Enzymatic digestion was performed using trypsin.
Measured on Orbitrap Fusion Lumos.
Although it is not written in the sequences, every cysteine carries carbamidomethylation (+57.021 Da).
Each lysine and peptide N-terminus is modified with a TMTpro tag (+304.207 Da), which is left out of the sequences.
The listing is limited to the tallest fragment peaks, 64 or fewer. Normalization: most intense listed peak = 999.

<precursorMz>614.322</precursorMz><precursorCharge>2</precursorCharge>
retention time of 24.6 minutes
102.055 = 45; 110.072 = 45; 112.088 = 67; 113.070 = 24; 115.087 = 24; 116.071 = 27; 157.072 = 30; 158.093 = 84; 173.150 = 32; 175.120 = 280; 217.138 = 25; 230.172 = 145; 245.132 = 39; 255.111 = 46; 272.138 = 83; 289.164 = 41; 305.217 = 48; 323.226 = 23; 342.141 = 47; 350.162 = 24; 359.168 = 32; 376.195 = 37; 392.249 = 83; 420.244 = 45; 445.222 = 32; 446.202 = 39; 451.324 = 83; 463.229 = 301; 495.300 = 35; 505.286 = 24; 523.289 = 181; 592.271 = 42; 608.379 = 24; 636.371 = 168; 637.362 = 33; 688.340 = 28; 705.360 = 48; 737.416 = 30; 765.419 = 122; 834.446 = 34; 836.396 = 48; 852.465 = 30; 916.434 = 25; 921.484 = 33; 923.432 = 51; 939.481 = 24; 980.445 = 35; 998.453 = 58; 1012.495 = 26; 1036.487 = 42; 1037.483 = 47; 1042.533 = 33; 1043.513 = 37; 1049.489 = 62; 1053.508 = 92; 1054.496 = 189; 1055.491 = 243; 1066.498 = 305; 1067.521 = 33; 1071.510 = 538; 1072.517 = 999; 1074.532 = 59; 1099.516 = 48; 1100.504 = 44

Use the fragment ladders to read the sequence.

The precursor at m/z 614.322 with charge 2+ has a neutral mass of 1226.629 Da.

y fragments, read from the C-terminus, starting with one water and one proton (19.018):
y1 175.120: +156.102 = R
y2 289.164: +114.044 = N
y3 376.195: +87.031 = S
y4 463.229: +87.034 = S
y5 592.271: +129.042 = E
y6 705.360: +113.089 = L/I
y7 836.396: +131.036 = M
Interval from the last y ion to the full peptide (MH+): 391.24 = S with the terminal +304.21

From the N-terminus, the b series, with one proton (1.007) as its origin:
b1 392.249: +391.242 = S with the terminal +304.21
b2 523.289: +131.040 = M
b3 636.371: +113.082 = L/I
b4 765.419: +129.048 = E
b6 939.481: +174.062 = perhaps S + S
Step from the last b ion to MH+ less water: 270.15 = perhaps N + R (order unknown)

The peptide in the match is SMLESSNR, at 1226.625 Da by calculation. Caveat: nothing in these steps tells L from I.

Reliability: almost certain, 99%
Interpreted peaks:
* 175.120 = y1
* 289.164 = y2
* 376.195 = y3
* 463.229 = y4
* 592.271 = y5
* 705.360 = y6
* 836.396 = y7
* 392.249 = b1
* 523.289 = b2
* 636.371 = b3
* 765.419 = b4
* 939.481 = b6
* 158.093 = y1-NH3
* 272.138 = y2-NH3
* 359.168 = y3-NH3
* 445.222 = y4-H2O
* 446.202 = y4-NH3
* 834.446 = b5-H2O
* 1036.487 = b7-NH3
* 495.300 = a2
* 608.379 = a3
* 102.055 = immonium E
* 112.088 = immonium R-NH3
* 305.217 = whole tag
* 1037.483 = b7-NH3 isotope